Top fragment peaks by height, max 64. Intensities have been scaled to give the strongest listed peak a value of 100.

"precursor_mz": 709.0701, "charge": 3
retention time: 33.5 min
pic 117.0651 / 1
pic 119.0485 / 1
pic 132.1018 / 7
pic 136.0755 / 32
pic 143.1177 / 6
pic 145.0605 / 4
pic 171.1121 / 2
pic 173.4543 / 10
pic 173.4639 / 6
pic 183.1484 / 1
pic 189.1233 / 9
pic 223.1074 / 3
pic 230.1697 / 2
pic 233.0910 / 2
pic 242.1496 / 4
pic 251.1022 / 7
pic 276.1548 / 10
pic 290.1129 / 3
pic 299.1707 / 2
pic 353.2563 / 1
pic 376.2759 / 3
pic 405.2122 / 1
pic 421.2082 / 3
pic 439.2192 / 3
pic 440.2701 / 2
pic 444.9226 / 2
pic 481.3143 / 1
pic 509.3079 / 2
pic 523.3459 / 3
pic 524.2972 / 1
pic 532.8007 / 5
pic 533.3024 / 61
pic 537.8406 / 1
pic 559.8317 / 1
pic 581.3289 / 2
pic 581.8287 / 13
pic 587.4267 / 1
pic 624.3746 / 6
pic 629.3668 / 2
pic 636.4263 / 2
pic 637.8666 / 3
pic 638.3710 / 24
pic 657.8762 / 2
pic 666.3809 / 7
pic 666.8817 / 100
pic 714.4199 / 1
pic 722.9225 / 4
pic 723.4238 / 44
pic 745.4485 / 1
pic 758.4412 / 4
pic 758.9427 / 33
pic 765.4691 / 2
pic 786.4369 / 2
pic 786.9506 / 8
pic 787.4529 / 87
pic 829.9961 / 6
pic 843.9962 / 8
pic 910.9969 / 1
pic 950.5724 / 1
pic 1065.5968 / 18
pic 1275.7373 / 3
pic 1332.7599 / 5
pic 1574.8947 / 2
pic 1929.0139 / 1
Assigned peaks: {"y1": 132.1018, "y2": 189.1233, "y3": 276.1548, "y4": 439.2192, "b1": 587.4267, "b3++": 440.2701, "b4": 950.5724, "b5": 1065.5968, "b5++": 533.3024, "b6++": 581.8287, "b7": 1275.7373, "b7++": 638.3710, "b8": 1332.7599, "b8++": 666.8817, "b9++": 723.4238, "b10++": 758.9427, "b11++": 787.4529, "b12++": 843.9962, "y2-H2O": 171.1121, "y4-H2O": 421.2082, "b5-H2O++": 524.2972, "b7-H2O++": 629.3668, "b8-H2O++": 657.8762, "b9-H2O++": 714.4199, "internal SG-CO": 117.0651, "internal SG": 145.0605, "internal YS-CO": 223.1074, "internal YS-H2O": 233.0910, "internal GIA": 242.1496, "internal YS": 251.1022, "internal GIAG": 299.1707, "internal AGLY": 405.2122, "internal PIGIAG": 509.3079, "Y immonium": 136.0755, "cleaved tag": 230.1697}
Candidates:
1. (+229.16)-K(+229.16)YEADPIGIAGLYSGI	99%
PTMs: a TMT 6/10/11-plex tag on the N-terminus and a TMT 6/10/11-plex tag on K1
Monoisotopic mass: 2124.1873 Da
Mass error: +0.6 ppm
Bond coverage: 14 of 15
Protein match: Probable inactive ribonuclease-like protein 13 (RNASE13, Q5GAN3)
Location: 141-156
Taxon: Homo sapiens

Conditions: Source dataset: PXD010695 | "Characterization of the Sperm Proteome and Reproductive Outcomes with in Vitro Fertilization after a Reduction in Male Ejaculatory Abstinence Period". Sample from Homo sapiens. Conditions of this sample: material: sperm from semen; clinical group: normal. Proteins were proteolysed with trypsin. MS2 spectra: HCD, acquired on Orbitrap Fusion.